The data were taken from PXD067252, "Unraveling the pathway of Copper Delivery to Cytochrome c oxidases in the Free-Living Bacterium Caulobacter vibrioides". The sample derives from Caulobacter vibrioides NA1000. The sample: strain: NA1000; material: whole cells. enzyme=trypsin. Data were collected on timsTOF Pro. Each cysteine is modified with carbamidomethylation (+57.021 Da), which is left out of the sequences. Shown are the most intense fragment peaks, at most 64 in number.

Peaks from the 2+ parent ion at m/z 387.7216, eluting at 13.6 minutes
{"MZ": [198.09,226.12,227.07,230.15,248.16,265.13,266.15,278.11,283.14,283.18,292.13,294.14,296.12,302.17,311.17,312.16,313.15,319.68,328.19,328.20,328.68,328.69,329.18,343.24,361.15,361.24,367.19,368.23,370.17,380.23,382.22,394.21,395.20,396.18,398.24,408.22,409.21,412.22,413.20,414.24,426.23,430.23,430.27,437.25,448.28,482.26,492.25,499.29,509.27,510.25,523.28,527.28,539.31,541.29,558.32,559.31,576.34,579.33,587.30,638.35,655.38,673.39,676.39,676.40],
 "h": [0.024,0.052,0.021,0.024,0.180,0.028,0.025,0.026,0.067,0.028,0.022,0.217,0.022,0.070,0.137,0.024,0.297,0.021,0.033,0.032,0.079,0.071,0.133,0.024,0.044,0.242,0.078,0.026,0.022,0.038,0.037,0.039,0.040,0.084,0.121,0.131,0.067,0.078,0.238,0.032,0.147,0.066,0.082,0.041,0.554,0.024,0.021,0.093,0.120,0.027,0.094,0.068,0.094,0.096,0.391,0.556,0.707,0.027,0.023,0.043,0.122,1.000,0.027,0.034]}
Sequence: TPQSLTK
Posterior probability: 99%
Alternative assignments: none close
Formula: C33H59N9O12 | Monoisotopic mass: 773.4283 Da | Matched intensity: 71% | Bond coverage: 5 of 6 | Organism: Caulobacter vibrioides | Order not fixed by the main ion series: T6-K7
Peak labels: 226.12: int PQ; 230.15: y2-H2O; 248.16: y2; 302.17: int SLT; 311.17: int QSL-H2O; 313.15: int PQS; 328.20: y6-H2O 2+; 328.68: y6-NH3 2+; 329.18: int QSL; 343.24: y3-H2O; 361.24: y3; 396.18: b4-H2O; 426.23: int PQSL; 430.23: int QSLT; 430.27: y4-H2O; 448.28: y4; 499.29: a5; 509.27: b5-H2O; 510.25: b5-NH3; 527.28: b5; 558.32: y5-H2O; 559.31: y5-NH3; 576.34: y5; 655.38: y6-H2O; 673.39: y6